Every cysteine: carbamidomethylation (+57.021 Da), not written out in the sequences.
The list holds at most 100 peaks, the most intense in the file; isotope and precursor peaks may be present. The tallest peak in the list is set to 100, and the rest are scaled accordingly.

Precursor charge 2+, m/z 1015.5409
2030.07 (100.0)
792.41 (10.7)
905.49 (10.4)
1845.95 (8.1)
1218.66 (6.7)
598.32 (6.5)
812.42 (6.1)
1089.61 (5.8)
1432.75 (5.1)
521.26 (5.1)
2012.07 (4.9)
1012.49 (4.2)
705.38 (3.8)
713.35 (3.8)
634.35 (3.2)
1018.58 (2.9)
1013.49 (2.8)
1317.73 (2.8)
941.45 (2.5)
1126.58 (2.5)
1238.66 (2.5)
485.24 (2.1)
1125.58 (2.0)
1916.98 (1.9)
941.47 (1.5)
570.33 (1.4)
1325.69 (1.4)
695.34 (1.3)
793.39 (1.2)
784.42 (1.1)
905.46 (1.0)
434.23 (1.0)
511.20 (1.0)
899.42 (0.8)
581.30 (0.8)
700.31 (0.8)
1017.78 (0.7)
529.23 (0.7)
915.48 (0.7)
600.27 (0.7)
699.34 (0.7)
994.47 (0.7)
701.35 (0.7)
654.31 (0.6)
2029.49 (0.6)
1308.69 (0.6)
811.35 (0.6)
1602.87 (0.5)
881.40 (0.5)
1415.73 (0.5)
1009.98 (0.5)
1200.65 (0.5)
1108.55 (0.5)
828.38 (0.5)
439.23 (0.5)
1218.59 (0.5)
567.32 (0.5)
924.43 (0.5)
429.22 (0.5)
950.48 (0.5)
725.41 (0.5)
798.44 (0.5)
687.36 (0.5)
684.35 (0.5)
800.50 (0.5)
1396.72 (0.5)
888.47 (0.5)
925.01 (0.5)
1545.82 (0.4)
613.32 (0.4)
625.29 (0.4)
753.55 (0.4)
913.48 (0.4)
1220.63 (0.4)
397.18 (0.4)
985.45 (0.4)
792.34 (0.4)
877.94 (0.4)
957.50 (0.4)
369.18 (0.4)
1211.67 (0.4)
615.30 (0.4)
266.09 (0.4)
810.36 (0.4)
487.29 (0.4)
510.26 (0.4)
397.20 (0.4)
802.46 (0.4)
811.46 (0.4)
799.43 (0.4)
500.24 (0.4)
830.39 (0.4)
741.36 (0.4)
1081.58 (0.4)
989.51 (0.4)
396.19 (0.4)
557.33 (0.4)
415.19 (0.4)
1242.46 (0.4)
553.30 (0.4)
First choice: IAQDGIDVEALISALSGETK (prob. 99%)
Calculated mass: 2029.0579 Da
Precursor error: +4.6 ppm
Explained intensity: 85%
Backbone bonds with an ion: 14 of 19
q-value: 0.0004
Precursor neutral mass: 2029.067 Da
Order not shown by the fragments: Q3-D4, S16-K20
Peak labels:
mz,ion
521.26,y5
634.35,y6
705.38,y7
792.41,y8
905.49,y9
1018.58,y10
1089.61,y11
1218.66,y12
1317.73,y13
1432.75,y14
1545.82,y15
1602.87,y16
1845.95,y18
1916.98,y19
485.24,b5
598.32,b6
713.35,b7
812.42,b8
941.45,b9
1012.49,b10
1125.58,b11
1238.66,b12
1325.69,b13
1396.72,b14
687.36,y7-18
888.47,y9-17
1200.65,y12-18
1415.73,y14-17
950.48,y19-17^2
581.30,b6-17
695.34,b7-18
924.43,b9-17
1108.55,b11-17
1308.69,b13-17
784.42,a8
2030.07,precursor
1013.49,b10 iso1
1126.58,b11 iso1

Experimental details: TsrA-His6 immobilised on Ni-NTA beads and incubated with V. parahaemolyticus lysate; bound proteins separated by SDS-PAGE, Coomassie stained, ~17 kDa band excised for LC-MS/MS protein identification. Sample details: organism: Vibrio parahaemolyticus; strain: RIMD2210633. Protein digestion was performed with trypsin.